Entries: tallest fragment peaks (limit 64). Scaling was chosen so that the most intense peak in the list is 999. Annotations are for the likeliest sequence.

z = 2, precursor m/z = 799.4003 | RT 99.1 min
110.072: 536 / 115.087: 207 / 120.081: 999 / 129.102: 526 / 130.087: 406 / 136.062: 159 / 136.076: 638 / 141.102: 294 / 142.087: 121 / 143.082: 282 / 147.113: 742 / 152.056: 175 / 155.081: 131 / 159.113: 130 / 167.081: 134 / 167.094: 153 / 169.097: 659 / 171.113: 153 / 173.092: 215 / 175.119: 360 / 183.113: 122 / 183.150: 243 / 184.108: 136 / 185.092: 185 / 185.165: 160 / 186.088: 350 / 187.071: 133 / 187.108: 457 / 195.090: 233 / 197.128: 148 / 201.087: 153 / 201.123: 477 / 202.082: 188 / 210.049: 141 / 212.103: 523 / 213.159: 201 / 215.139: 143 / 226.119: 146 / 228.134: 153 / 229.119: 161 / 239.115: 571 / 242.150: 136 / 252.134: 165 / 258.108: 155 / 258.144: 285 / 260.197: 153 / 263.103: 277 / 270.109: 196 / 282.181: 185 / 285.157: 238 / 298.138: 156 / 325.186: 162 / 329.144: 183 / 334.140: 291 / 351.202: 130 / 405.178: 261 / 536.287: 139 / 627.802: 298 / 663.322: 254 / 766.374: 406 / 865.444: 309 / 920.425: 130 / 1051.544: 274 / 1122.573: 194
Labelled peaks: y1 147.113, y4 536.287, y6 766.374, y7 865.444, y8 1051.544, y9 1122.573, b2 143.082, b4 405.178, y1-H2O 129.102, y1-NH3 130.087, y2-NH3 258.144, a2 115.087, internal-DAA 258.108, internal-AFD 334.140, imm(F) 120.081
Candidate: AAFDAAK[+58.0055]VTENFQK (likely, 75%); alternatively another sequence or form (unlikely, 25%)
Observed mass: 1596.786 Da

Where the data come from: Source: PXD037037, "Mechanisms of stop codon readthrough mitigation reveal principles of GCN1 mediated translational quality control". The study's record names Caenorhabditis elegans and Homo sapiens. The digestion used trypsin. Mass spectrometer: Q Exactive HF. Fragmentation method: HCD.